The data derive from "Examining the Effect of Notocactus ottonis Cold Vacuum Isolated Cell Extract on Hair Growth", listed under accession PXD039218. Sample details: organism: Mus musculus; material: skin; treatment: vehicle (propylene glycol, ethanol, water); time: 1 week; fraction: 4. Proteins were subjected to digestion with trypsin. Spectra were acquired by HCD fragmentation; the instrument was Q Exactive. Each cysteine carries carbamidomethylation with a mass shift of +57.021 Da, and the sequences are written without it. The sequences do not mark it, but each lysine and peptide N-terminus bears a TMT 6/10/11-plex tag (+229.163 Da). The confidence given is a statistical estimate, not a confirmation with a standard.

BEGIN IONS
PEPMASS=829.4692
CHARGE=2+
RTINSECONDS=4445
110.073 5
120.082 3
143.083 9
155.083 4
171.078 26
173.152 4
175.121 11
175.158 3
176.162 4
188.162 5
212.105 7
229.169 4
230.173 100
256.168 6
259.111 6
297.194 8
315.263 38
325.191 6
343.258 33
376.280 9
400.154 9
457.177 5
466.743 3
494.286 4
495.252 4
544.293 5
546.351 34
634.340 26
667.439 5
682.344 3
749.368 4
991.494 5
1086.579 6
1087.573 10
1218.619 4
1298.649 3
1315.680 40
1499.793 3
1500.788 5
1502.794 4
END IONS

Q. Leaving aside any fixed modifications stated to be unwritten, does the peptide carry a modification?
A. The answer is no.

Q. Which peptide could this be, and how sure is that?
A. IPGGIIEDSCVLR
Match probability: 0.99

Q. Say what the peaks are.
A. 175.12 [y(1)]; 212.11 [int PGG]; 230.17 [intact tag]; 315.26 [a(1)]; 325.19 [int PGGI]; 343.26 [b(1)]; 634.34 [y(5)]; 667.44 [b(5)]; 749.37 [y(6)]; 991.49 [y(8)]; 1086.58 [y(9)-H2O]; 1218.62 [y(11)]; 1298.65 [y(12)-NH3]; 1315.68 [y(12)]

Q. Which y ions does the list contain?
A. y1, y5, y6, y8, y11 and y12.